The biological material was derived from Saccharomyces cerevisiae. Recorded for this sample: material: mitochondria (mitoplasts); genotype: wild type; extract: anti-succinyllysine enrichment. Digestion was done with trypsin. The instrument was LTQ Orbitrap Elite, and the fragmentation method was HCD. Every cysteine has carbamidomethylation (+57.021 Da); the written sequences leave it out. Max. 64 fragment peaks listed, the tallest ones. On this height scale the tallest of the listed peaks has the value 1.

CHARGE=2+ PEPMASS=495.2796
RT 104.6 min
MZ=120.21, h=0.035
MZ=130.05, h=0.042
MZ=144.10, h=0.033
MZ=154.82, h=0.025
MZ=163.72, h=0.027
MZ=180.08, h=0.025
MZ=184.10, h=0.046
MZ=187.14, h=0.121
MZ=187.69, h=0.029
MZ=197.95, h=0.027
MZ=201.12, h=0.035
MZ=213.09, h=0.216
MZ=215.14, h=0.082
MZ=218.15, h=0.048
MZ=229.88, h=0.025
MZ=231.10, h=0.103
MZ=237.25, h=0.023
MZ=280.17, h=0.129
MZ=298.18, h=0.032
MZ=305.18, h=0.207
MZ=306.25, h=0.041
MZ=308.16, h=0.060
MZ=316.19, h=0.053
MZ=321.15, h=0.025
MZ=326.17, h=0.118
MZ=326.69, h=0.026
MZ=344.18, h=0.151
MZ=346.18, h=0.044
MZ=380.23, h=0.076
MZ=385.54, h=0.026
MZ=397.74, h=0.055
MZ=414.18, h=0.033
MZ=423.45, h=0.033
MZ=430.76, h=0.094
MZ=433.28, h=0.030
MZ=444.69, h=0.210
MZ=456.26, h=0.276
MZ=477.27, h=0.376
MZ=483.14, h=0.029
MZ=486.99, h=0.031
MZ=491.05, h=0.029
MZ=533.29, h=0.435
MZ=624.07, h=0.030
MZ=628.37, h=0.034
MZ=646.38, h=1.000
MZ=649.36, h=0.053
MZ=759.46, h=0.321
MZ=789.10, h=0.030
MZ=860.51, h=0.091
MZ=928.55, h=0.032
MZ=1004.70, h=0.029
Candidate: [Acetyl]-STLLK[Succinyl]SAK [firm]
Calculated mass: 988.5441 Da
Matched intensity: 62%
Cleavages seen: 6 of 7
Neutral mass: 988.545 Da
Order not fixed by the main ion series: A7-K8
Annotation: b1 at 130.05, internal TL-CO at 187.14, y2-NH3 at 201.12, b2-H2O at 213.09, internal TL at 215.14, y2 at 218.15, b2 at 231.10, y3 at 305.18, a3 at 316.19, b3-H2O at 326.17, b3 at 344.18, y6 2+ at 380.23, y7 2+ at 430.76, y4 at 533.29, y5-H2O at 628.37, y5 at 646.38, y6 at 759.46, y7 at 860.51